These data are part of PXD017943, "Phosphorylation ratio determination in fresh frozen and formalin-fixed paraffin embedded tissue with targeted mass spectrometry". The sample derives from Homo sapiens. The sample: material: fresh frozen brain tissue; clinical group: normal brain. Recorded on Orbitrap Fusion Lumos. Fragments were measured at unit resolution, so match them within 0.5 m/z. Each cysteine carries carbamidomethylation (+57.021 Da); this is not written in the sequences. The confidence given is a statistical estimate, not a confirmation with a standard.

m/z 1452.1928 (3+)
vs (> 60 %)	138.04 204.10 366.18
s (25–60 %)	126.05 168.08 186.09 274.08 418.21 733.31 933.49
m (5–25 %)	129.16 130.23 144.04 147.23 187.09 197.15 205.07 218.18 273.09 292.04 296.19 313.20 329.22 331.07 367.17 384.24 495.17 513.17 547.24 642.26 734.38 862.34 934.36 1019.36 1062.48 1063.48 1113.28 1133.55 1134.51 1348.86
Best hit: not identified